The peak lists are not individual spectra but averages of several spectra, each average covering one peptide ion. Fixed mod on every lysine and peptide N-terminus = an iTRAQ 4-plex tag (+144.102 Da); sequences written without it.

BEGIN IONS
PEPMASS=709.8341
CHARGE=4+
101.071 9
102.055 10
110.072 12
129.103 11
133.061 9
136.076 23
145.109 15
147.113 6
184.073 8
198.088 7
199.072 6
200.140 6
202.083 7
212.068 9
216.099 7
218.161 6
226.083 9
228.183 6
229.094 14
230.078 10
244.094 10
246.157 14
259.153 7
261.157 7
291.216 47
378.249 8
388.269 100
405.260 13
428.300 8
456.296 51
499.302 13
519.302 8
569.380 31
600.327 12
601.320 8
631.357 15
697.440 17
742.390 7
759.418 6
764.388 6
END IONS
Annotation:
291.216	y1 +K
388.269	y2 +P
631.357	y4 +NE
759.418	y5 +Q
246.157	b1 +T
456.296	b3 +PI
569.380	b4 +I
697.440	b5 +Q
499.302	y3-H2O
742.390	y5-NH3
218.161	a1
428.300	a3
184.073	internal NS-H2O
198.088	internal QS-H2O
202.083	internal NS
216.099	internal QS
229.094	internal NN
230.078	internal DN
244.094	internal DQ
101.071	Imm-Q
102.055	Imm-E
145.109	cleaved tag
Putative IDs: {"TPIIQSEM(+15.99)DNNDQENSTQNEPK": "90%"}
Backbone bonds with an ion: 8 of 21
Order not fixed by the main ion series: P2-I3, S6-T17, N19-E20

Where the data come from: The analysed material came from Plasmodium falciparum. Precursors were fragmented using HCD.